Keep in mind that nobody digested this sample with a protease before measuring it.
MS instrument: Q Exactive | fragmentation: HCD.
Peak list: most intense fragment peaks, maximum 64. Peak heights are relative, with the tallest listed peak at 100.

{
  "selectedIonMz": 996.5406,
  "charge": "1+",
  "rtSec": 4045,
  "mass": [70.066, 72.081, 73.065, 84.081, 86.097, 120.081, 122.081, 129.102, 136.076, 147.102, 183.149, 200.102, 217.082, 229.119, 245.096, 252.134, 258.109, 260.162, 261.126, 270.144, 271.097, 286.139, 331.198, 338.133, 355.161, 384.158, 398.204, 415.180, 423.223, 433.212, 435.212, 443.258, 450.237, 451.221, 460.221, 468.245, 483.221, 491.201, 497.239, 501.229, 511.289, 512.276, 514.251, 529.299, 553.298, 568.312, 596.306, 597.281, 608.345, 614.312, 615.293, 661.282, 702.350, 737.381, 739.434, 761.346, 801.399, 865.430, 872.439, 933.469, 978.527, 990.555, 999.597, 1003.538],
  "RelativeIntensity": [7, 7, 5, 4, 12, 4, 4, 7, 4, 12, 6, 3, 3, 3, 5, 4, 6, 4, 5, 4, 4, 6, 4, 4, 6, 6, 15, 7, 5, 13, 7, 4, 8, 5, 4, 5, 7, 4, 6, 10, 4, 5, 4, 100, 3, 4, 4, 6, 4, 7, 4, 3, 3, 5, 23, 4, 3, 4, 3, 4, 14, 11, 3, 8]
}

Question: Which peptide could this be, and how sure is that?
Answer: QEPIPTAQL
Conf.: 0.98
Also possible: none close

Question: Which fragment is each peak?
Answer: immonium P at 70.066 | immonium L/I at 86.097 | AQ internal at 200.102 | PTA-H2O internal at 252.134 | b2 at 258.109 | y2 at 260.162 | PTA internal at 270.144 | y3 at 331.198 | b3 at 355.161 | PTAQ internal at 398.204 | b4-H2O at 450.237 | b4-NH3 at 451.221 | b4 at 468.245 | y5-H2O at 511.289 | y5-NH3 at 512.276 | y5 at 529.299 | PIPTAQ internal at 608.345 | b7 at 737.381 | y7 at 739.434 | precursor-H2O at 978.527
Likely also present: AETAGAIM(+15.99)AF (1+), giving y3 at 384.158 | y4 at 497.239 | b6 at 501.229 | b7 at 614.312 | b8 at 761.346